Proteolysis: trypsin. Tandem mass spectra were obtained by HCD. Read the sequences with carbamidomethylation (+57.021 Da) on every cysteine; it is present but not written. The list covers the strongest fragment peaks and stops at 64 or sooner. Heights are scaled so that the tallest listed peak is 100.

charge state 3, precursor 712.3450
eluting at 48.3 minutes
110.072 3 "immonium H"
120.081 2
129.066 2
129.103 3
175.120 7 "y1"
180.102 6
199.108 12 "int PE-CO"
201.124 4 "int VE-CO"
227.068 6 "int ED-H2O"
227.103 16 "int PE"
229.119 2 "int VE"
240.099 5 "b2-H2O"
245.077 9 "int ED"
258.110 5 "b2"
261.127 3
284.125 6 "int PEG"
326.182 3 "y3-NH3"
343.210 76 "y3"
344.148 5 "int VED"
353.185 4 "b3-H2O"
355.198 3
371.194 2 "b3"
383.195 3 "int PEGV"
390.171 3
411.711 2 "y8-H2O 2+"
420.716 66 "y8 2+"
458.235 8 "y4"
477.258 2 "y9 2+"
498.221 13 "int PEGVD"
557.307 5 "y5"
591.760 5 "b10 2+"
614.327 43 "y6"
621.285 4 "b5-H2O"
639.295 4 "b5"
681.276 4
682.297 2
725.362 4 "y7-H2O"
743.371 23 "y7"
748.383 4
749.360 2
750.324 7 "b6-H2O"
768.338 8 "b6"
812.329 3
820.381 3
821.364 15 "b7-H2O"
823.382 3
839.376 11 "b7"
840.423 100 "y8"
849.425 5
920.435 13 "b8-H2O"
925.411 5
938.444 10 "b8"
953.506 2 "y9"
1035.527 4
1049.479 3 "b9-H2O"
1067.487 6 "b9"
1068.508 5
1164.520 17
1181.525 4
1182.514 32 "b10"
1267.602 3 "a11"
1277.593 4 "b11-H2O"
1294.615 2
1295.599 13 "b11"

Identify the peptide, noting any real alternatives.
1. EQLMHQ[Deamidated]AVEDLPEGVDPAR (almost certain, 99%)

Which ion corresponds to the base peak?
The peak at m/z 840.423 is assigned to y8, which represents the last 8 residues (PEGVDPAR), charge 1+.

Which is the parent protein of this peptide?
Villin-like protein (VILL, O15195), residues 799 to 817.

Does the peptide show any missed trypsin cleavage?
None present.

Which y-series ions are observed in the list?
y1, y3, y4, y5, y6, y7, y8 and y9.